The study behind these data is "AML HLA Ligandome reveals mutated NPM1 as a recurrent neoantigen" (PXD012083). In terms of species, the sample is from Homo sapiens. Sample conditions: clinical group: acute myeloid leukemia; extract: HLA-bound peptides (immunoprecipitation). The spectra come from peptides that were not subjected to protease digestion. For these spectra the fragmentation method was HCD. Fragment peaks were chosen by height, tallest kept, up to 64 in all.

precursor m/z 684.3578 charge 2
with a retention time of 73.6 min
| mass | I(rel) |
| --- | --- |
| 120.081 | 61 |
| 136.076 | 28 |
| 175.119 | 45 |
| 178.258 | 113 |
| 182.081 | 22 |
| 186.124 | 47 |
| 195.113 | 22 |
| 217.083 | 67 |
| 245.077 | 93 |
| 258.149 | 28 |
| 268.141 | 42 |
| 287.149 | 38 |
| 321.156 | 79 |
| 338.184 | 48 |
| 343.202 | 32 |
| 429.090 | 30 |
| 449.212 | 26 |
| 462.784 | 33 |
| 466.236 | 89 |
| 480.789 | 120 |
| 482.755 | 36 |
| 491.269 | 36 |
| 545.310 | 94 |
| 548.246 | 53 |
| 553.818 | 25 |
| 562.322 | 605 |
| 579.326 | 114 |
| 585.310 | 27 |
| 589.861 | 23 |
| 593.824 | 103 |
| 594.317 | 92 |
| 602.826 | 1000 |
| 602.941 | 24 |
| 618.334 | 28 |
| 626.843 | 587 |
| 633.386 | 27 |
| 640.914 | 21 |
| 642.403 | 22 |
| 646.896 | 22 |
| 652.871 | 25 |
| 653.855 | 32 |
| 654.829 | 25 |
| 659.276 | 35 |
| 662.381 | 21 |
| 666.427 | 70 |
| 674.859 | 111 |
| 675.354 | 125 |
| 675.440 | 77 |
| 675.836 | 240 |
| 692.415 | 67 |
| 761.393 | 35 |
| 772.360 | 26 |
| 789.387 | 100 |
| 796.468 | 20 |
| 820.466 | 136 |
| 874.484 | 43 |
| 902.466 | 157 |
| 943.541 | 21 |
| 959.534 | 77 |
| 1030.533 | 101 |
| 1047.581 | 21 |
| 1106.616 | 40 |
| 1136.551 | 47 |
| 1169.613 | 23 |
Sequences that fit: {"DEFRQIIQRY": "near certain"}
Molecular formula: C61H94N18O18
Theoretical neutral mass: 1366.6993 Da
Mass error: +1.2 ppm
Cleavages seen: 8 of 9
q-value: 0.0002
Precursor neutral mass: 1366.701 Da
Marked peaks:
  562.32 y8^2
  626.84 y9^2
  675.84 precursor-NH3^2
  902.47 b7
  820.47 y6
  675.35 precursor-H2O^2
  579.33 y4
  593.82 b9^2
  1030.53 b8
  789.39 b6
  245.08 b2
  466.24 y3
  321.16 y2-NH3
  959.53 y7-NH3
  692.42 y5
  217.08 a2
  120.08 immonium F
  548.25 b4
  338.18 y2
  874.48 a7
  1106.62 y8-NH3
  761.39 a6
  659.28 b5-NH3
  136.08 immonium Y
  618.33 y9-NH3^2
  585.31 b9-NH3^2
  449.21 y3-NH3
  772.36 b6-NH3
  1169.61 b9-NH3
  182.08 y1